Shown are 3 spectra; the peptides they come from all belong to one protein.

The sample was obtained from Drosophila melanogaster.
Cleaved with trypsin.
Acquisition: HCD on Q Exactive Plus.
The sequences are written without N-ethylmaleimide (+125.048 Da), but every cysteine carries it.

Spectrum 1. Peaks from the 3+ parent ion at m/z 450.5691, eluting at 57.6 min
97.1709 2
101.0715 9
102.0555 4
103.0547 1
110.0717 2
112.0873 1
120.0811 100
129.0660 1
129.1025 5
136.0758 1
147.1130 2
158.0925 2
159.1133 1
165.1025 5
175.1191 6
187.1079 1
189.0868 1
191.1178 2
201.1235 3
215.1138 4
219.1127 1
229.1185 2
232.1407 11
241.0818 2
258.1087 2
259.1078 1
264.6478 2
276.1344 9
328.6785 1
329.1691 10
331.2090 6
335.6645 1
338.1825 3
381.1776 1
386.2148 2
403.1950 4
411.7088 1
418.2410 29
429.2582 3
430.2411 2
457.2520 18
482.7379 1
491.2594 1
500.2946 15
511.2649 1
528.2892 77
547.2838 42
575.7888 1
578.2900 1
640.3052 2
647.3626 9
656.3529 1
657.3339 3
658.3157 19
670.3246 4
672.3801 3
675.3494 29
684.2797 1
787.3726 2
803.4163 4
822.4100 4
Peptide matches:
- RAASAAFQESVGR [very strong, 99%]
Fragment assignments: 175.12 y(1) | 232.14 y(2) | 331.21 y(3) | 418.24 y(4) | 547.28 y(5) | 822.41 y(7) | 411.71 y(7)^2 | 386.21 b(4) | 457.25 b(5) | 528.29 b(6) | 264.65 b(6)^2 | 338.18 b(7)^2 | 803.42 b(8) | 158.09 y(1)-NH3 | 215.11 y(2)-NH3 | 658.32 y(6)-NH3 | 329.17 y(6)-H2O^2 | 403.20 y(7)-NH3^2 | 511.26 b(6)-NH3 | 429.26 a(5) | 500.29 a(6) | 675.35 p^2 | 159.11 int(SV-CO) | 187.11 int(SV) | 191.12 int(AF-CO) | 219.11 int(AF) | 258.11 int(QE) | 276.13 int(FQ) | 101.07 Q immonium | 102.06 E immonium | 112.09 R-NH3 immonium | 120.08 F immonium

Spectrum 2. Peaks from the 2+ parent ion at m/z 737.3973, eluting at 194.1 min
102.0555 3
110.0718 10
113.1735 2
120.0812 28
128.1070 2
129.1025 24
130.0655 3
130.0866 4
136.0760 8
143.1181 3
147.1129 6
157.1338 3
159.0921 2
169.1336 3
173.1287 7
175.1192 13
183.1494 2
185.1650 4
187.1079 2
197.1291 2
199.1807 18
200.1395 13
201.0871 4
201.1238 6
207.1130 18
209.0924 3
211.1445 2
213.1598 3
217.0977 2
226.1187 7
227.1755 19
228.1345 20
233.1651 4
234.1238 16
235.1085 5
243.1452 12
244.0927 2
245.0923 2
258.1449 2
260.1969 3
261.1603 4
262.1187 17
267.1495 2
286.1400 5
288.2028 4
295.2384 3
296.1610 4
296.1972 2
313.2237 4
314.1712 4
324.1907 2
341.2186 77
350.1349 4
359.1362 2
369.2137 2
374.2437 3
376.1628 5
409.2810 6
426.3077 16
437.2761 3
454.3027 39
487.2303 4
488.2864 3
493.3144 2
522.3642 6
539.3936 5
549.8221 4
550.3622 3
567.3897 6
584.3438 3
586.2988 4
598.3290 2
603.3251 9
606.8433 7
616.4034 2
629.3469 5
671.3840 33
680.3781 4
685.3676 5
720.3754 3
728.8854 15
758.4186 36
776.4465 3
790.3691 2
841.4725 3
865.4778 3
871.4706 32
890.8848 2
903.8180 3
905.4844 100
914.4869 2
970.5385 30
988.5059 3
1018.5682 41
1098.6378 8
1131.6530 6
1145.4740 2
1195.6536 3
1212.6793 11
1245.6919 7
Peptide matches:
- NFNKVIECLLR [very strong, 99%]
Fragment assignments: 175.12 y(1) | 288.20 y(2) | 629.35 y(4) | 871.47 y(6) | 970.54 y(7) | 1098.64 y(8) | 549.82 y(8)^2 | 1212.68 y(9) | 606.84 y(9)^2 | 680.38 y(10)^2 | 262.12 b(2) | 376.16 b(3) | 603.33 b(5) | 1195.65 y(9)-NH3 | 598.33 y(9)-NH3^2 | 245.09 b(2)-NH3 | 359.14 b(3)-NH3 | 487.23 b(4)-NH3 | 586.30 b(5)-NH3 | 234.12 a(2) | 728.89 p-NH3^2 | 102.06 E immonium | 120.08 F immonium

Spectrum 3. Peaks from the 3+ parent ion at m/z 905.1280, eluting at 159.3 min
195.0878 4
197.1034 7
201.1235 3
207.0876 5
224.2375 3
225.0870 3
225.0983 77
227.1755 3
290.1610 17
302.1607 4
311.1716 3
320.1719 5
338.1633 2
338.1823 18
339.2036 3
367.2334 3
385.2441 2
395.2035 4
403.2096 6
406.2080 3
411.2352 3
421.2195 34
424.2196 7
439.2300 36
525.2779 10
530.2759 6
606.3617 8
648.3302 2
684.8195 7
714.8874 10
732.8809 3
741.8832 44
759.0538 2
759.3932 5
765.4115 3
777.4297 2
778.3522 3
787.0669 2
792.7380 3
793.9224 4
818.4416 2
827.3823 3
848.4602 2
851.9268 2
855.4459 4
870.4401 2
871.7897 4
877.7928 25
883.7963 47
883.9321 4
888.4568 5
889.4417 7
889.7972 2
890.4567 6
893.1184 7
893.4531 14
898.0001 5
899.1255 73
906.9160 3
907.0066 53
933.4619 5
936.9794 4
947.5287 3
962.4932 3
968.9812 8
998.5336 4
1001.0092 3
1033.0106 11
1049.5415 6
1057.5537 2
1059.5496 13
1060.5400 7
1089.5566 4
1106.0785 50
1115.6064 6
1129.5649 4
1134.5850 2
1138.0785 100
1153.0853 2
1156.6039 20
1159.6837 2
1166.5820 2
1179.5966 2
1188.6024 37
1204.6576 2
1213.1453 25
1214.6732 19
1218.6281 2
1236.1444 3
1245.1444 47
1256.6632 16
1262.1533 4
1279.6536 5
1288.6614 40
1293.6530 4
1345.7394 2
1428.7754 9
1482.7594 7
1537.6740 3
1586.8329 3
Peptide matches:
- HSLTPLQAVLVGEM(+15.99)GDRENIQAYR [very strong, 99%]
Fragment assignments: 893.45 y(7) | 1049.54 y(8) | 525.28 y(8)^2 | 684.82 y(11)^2 | 827.38 y(14)^2 | 883.93 y(15)^2 | 933.46 y(16)^2 | 968.98 y(17)^2 | 1033.01 y(18)^2 | 1089.56 y(19)^2 | 1138.08 y(20)^2 | 792.74 y(21)^3 | 1245.14 y(22)^2 | 1288.66 y(23)^2 | 225.10 b(2) | 338.18 b(3) | 439.23 b(4) | 777.43 b(7) | 848.46 b(8) | 947.53 b(9) | 1159.68 b(11) | 1345.74 b(13) | 1153.09 b(21)^2 | 1188.60 b(22)^2 | 1537.67 y(13)-NH3 | 851.93 y(15)-CH4SO^2 | 936.98 y(17)-CH4SO^2 | 1001.01 y(18)-CH4SO^2 | 1057.55 y(19)-CH4SO^2 | 1106.08 y(20)-CH4SO^2 | 1129.56 y(20)-NH3^2 | 1213.15 y(22)-CH4SO^2 | 1236.14 y(22)-H2O^2 | 1256.66 y(23)-CH4SO^2 | 1279.65 y(23)-H2O^2 | 207.09 b(2)-H2O | 320.17 b(3)-H2O | 421.22 b(4)-H2O | 1428.78 b(14)-CH4SO | 1179.60 b(22)-H2O^2 | 197.10 a(2) | 411.24 a(4) | 883.80 p-CH4SO^3 | 899.13 p-H2O^3 | 201.12 int(SL) | 339.20 int(PLQ)

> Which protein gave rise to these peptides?
Tubulin-specific chaperone D (Tbcd, Q9VQ78).

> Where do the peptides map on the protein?
RAASAAFQESVGR (502-514), HSLTPLQAVLVGEMGDRENIQAYR (784-807), NFNKVIECLLR (840-850).

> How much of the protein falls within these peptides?
4% coverage, from 48 of 1189 residues.